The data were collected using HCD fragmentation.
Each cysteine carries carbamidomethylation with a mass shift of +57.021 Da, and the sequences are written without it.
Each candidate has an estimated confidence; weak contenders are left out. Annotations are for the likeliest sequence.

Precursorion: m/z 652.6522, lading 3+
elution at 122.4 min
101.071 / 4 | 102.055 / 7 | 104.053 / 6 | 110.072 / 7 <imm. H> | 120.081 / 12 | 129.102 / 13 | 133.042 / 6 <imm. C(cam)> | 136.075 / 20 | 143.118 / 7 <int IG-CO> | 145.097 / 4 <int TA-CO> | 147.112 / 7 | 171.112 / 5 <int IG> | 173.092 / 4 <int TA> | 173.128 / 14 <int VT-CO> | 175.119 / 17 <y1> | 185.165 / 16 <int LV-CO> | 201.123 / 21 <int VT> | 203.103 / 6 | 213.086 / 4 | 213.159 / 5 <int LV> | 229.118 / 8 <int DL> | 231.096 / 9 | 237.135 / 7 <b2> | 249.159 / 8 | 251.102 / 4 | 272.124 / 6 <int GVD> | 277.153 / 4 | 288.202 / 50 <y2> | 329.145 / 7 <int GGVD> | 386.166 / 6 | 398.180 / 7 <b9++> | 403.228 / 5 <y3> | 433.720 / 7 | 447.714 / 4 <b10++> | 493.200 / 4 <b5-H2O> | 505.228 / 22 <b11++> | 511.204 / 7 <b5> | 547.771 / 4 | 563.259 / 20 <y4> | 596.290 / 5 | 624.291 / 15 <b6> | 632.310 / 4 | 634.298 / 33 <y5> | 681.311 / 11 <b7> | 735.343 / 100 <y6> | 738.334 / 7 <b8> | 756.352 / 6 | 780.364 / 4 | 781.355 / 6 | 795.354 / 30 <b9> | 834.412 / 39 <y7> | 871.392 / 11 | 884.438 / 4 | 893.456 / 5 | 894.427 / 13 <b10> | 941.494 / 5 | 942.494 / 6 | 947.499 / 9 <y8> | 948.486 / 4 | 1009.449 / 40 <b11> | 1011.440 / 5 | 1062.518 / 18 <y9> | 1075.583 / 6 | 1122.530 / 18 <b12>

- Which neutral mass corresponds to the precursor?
  (m/z − 1.00728) × 3 = 1954.935 Da.

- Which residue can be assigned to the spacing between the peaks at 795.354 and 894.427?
  Here the gap is 99.073, a match for valine (V) with its residue mass of 99.068.

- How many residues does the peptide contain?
  Residue count: 19.

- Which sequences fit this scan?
  VHGGCIGGGVDLVTACDIR (prob. 99%)

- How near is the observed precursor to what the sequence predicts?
  Error in ppm: -0.3 (calculated m/z 652.6524).

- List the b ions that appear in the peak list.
  b2, b5, b6, b7, b8, b9, b10, b11 and b12.

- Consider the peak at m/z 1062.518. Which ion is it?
  Assignment for m/z 1062.518: y9, i.e. the last 9 residues (DLVTACDIR), charge 1+.

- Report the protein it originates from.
  Delta(3,5)-Delta(2,4)-dienoyl-CoA isomerase, mitochondrial (ECH1, Q13011), residues 167 to 185.